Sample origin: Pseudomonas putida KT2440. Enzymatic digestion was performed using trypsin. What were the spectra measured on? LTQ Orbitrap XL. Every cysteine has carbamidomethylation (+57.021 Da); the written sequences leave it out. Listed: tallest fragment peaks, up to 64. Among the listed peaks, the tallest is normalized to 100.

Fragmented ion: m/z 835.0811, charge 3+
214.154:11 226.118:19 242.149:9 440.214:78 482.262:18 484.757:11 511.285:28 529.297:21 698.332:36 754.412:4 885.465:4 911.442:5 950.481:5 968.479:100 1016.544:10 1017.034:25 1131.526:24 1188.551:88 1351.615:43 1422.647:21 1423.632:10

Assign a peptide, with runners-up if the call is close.
1. QISSLPQVDIAYGYGNVTDTAYK (prob. 0.99)

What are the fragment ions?
968.479 y9; 1188.551 y11; 440.214 internal-PQVD; 1351.615 y12; 698.332 y6; 511.285 b5-H2O; 1131.526 y10; 1422.647 y13; 529.297 b5; 226.118 internal-PQ; 482.262 y4; 214.154 a2; 242.149 b2; 911.442 y8; 950.481 b9-H2O; 754.412 b7

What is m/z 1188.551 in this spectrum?
The peak at m/z 1188.551 is y11: the last 11 residues (GYGNVTDTAYK), charge 1+.